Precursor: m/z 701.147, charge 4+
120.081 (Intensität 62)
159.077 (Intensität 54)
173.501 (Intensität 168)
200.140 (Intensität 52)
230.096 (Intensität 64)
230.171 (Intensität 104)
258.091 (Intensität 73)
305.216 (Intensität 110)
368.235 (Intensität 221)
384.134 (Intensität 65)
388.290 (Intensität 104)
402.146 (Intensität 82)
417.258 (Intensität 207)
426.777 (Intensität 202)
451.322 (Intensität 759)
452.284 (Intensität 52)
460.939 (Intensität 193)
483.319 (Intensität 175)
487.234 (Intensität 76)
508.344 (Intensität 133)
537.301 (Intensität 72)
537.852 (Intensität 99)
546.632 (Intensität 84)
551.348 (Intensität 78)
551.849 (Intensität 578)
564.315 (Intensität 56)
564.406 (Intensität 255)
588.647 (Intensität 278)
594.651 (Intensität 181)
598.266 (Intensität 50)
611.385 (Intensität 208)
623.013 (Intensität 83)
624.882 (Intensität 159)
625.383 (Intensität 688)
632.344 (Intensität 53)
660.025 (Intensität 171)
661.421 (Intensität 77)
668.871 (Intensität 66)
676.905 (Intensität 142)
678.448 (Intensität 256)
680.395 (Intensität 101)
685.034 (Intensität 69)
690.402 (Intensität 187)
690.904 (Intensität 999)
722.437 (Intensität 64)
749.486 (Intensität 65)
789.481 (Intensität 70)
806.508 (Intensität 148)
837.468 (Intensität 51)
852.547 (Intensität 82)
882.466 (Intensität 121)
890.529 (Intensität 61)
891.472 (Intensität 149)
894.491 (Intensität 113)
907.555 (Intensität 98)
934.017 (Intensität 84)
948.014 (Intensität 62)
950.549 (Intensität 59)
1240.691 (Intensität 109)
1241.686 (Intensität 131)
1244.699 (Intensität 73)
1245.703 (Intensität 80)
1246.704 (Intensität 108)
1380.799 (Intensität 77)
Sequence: [TMTpro]-K[TMTpro]DIHFMPC[Carbamidomethyl]SGLTGANIK[TMTpro]
Certainty: possible
Runners-up: [TMTpro]-K[TMTpro]DIHFMPC[Carbamidomethyl]SGLTGANLK[TMTpro], possible
Leucine and isoleucine cannot be told apart here.
Peak labels, assuming the first:
451.32 y_1
564.41 y_2
678.45 y_3
749.49 y_4
806.51 y_5
907.56 y_6
852.55 b_2
426.78 b_2(2+)
483.32 b_3(2+)
551.85 b_4(2+)
368.24 b_4(3+)
625.38 b_5(2+)
417.26 b_5(3+)
1380.80 b_6
690.90 b_6(2+)
460.94 b_6(3+)
546.63 b_8(3+)
891.47 b_10(2+)
594.65 b_10(3+)
948.01 b_11(2+)
632.34 b_11(3+)
685.03 b_13(3+)
661.42 y_3-NH3
789.48 y_5-NH3
890.53 y_6-NH3
882.47 b_10-H2O(2+)
159.08 int(TG)
230.10 int(PC[Carbamidomethyl]-CO)
258.09 int(PC[Carbamidomethyl])
402.15 int(PC[Carbamidomethyl]SG)
120.08 imm. F
305.22 cleaved tag

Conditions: The sample material stems from Mus musculus. Protease for the digest: trypsin. Measured on Orbitrap Fusion (HCD).